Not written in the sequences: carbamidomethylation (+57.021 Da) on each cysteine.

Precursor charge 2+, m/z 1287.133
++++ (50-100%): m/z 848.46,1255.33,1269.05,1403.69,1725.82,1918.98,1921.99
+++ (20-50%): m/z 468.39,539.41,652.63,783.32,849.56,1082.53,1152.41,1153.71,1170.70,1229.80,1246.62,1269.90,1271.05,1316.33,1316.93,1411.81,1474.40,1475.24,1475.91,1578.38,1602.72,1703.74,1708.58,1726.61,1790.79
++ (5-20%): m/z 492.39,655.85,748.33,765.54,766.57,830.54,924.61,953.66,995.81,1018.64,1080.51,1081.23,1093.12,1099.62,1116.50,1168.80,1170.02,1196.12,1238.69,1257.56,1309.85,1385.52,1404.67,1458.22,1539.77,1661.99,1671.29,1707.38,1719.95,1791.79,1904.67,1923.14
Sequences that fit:
  SNVLLQGASTQASSM[+15.9949]SM[+15.9949]PVLASFSK 99%
Modified residues: oxidation on M15 and oxidation on M17; Formula: C108H181N29O39S2; Monoisotopic mass: 2572.2513 Da; Share of listed intensity explained: 57%; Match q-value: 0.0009; Organism: Homo sapiens; Residues the ladder does not order: S1-L4, L5-Q6, G7-A8, S16-M17, P18-V19, S22-K25
Assigned peaks:
- y8, 848.46
- b17, 1725.82
- y13, 1403.69
- y19, 1918.98
- b19, 1921.99
- y17, 1790.79
- y14, 1474.40
- y10, 1082.53
- y4, 468.39
- y8+i, 849.56
- y5, 539.41
- b12, 1170.70
- y6, 652.63
- b8, 783.32
- y11, 1229.80
- y14+i, 1475.24
- y15, 1602.72
- y16, 1703.74
- b12-NH3, 1153.71
- b13, 1257.56
- b8-H2O, 765.54
- y17+i, 1791.79
- y21²⁺, 1080.51
- b19+i, 1923.14
- y8-H2O, 830.54
- b10-H2O, 953.66
- b11, 1099.62
- y13+i, 1404.67

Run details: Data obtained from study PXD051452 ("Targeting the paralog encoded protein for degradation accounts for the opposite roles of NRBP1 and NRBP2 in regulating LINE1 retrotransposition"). The sample is from Homo sapiens. CHAPS lysis, anti-NRBP1/2 or IgG immunoprecipitation on Protein G Dynabeads, 4–12% Bis-Tris gel, in-gel trypsin digestion; nanoLC C18 on LTQ Orbitrap XL (TOP5) or Orbitrap Elite (TOP25), data-dependent acquisition. Sample details: strain: MCF-7; material: cells; extract: immunoprecipitate, in-gel trypsin digest. Digestion enzyme: trypsin. Fragment masses are of low resolution, good to about 0.5 m/z.